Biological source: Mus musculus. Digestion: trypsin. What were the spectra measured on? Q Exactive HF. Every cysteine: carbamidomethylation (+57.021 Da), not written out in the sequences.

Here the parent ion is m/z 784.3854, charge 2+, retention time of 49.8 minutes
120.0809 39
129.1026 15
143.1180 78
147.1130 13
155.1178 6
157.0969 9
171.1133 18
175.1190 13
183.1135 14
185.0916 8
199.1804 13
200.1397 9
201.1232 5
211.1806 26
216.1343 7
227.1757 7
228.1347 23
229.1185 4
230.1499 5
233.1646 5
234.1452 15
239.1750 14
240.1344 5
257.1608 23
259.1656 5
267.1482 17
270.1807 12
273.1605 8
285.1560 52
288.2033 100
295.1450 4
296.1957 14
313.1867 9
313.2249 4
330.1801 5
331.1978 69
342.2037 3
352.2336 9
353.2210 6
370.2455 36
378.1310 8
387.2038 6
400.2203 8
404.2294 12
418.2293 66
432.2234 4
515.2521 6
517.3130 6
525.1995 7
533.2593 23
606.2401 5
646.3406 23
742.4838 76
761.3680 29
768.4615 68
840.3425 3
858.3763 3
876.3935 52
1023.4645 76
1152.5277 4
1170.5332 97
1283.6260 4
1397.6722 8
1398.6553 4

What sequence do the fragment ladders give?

The precursor appears at m/z 784.3854 with charge 2+; its neutral mass is 1566.756 Da.

y ions: C-terminus first, starting mass water plus a proton (19.018):
y1 147.1130: +128.0952 = K
y2 234.1452: +87.0322 = S
y3 331.1978: +97.0526 = P
y4 418.2293: +87.0315 = S
y5 533.2593: +115.0300 = D
y6 646.3406: +113.0813 = L/I
y7 761.3680: +115.0274 = D
y8 876.3935: +115.0255 = D
y9 1023.4645: +147.0710 = F
y10 1170.5332: +147.0687 = F
y11 1283.6260: +113.0928 = L/I
y? 1397.6722: +114.0462 = possibly N, or G + G
Last y -> MH+ (whole peptide): 170.09 = a gap, perhaps A + V, or G + L/I

Beginning at a proton (1.007), read the b ions from the N-terminus:
b2 171.1133: +170.1060 = a gap, perhaps A + V, or G + L/I
b3 228.1347: +57.0214 = G
b4 285.1560: +57.0213 = G

The steps fix <170.1060>GGLFFDDLDSPSK, where a mass stands for residues that they leave open. Any L could be I.

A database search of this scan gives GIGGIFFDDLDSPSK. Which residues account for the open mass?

170.1060 Da is GI, whose residues add up to 170.106.
Peptide mass: 1566.757 Da (calculated).

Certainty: 99%
Fragment ions: 147.1130 -> y(1) | 234.1452 -> y(2) | 331.1978 -> y(3) | 418.2293 -> y(4) | 533.2593 -> y(5) | 646.3406 -> y(6) | 761.3680 -> y(7) | 876.3935 -> y(8) | 1023.4645 -> y(9) | 1170.5332 -> y(10) | 1283.6260 -> y(11) | 1397.6722 -> y(13) | 171.1133 -> b(2) | 228.1347 -> b(3) | 285.1560 -> b(4) | 129.1026 -> y(1)-H2O | 216.1343 -> y(2)-H2O | 313.1867 -> y(3)-H2O | 400.2203 -> y(4)-H2O | 515.2521 -> y(5)-H2O | 1152.5277 -> y(10)-H2O | 267.1482 -> b(4)-H2O | 143.1180 -> a(2) | 200.1397 -> a(3) | 257.1608 -> a(4) | 157.0969 -> int(SP-CO) | 185.0916 -> int(SP) | 201.1232 -> int(DL-CO) | 229.1185 -> int(DL) | 295.1450 -> int(FF) | 378.1310 -> int(FDD) | 525.1995 -> int(FFDD) | 120.0809 -> immonium F